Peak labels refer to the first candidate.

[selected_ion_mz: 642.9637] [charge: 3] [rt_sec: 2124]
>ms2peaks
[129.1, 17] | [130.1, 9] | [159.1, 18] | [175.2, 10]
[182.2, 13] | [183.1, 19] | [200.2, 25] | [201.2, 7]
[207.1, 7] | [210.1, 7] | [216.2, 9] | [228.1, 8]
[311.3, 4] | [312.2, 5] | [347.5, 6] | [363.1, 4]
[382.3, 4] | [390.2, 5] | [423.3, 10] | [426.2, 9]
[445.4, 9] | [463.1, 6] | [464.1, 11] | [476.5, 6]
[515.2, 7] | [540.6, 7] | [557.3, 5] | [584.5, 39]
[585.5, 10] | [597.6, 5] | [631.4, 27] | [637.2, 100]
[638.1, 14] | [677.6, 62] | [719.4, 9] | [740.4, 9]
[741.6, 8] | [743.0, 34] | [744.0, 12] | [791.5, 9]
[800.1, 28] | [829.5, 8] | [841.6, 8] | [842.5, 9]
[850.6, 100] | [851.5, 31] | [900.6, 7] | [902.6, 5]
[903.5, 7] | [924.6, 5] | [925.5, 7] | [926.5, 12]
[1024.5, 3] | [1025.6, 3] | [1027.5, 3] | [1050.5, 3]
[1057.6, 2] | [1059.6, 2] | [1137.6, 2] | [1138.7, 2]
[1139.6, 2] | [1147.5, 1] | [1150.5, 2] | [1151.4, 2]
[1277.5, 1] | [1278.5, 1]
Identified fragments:
y13++ 850.6
parent-H2O+++ 637.2
y10++ 677.6
y9++ 584.5
y11++ 743.0
y12++ 800.1
a2+ 200.2
W immonium 159.1
y1+ 175.2
y3+ 423.3
b4-NH3+ 426.2
y13-H2O++ 841.6
b2+ 228.1
b2-H2O+ 210.1
y8++ 540.6
y7++ 476.5
b5-NH3+ 557.3
b3-H2O+ 311.3
y9-NH3+ 1150.5
y9-NH3+ M+1 1151.4
Proposed peptide: QVTNMWSEQERDTFR (prob. 99%)
Elemental formula: C81H123N25O28S; Monoisotopic mass: 1925.8690 Da; Intensity explained: 57%; Bonds covered: 9 of 14; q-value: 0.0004; Organism: Mus musculus; Measured neutral mass: 1925.869 Da; Order not fixed by the main ion series: Q1-V2, Q9-D12, T13-F14

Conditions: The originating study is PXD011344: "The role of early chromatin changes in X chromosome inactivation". Sample: Mus musculus. Enzyme used for proteolysis: trypsin. The peptide ions were fragmented by HCD; the mass spectrometer was Orbitrap Fusion. Expect fragment mass errors of up to 0.5 m/z.